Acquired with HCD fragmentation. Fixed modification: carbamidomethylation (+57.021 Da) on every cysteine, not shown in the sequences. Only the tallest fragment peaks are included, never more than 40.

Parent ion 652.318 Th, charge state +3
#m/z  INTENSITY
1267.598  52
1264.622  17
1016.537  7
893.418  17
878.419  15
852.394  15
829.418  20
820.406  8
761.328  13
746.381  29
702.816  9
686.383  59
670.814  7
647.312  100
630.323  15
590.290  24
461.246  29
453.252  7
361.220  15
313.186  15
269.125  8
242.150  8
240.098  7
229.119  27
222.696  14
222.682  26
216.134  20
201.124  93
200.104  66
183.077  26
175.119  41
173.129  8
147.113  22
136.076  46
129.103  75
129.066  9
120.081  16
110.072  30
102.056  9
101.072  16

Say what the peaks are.
461.246 y4
590.290 y5 +E
647.312 y6 +G
746.381 y7 +V
893.418 y8 +M[Oxidation]
878.419 y15²⁺
200.104 b2 +AQ
313.186 b3 +L
820.406 b7
129.066 y1-H2O
829.418 y8-CH4SO
183.077 b2-NH3
101.072 Imm-Q
102.056 Imm-E
110.072 Imm-H

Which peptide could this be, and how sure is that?
#1 AQLQQHNLEM[Oxidation]VGEGTRQ, 0.99

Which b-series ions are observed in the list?
b2, b3 and b7.

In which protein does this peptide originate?
Upstream stimulatory factor 2 (USF2, Q15853), residues 330 to 346.